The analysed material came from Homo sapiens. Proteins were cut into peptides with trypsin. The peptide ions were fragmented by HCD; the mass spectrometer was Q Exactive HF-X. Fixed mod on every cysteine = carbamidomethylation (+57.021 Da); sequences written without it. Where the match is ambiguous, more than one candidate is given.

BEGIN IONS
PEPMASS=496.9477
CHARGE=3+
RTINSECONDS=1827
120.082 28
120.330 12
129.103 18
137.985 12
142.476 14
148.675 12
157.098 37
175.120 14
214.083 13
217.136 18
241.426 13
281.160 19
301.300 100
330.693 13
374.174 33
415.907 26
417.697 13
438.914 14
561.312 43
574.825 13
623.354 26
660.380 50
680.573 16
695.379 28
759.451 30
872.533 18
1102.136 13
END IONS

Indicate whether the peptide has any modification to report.
No, none to report.

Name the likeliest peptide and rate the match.
VGSPFELVVSGNKR [secure, 99%]

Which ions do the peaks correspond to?
175.12 [y1], 561.31 [y5], 281.16 [y5^2], 660.38 [y6], 330.69 [y6^2], 759.45 [y7], 872.53 [y8], 574.83 [y10^2], 623.35 [y11^2], 415.91 [y11^3], 695.38 [y13^2], 157.10 [b2], 129.10 [a2], 374.17 [int PFE], 120.08 [immonium F]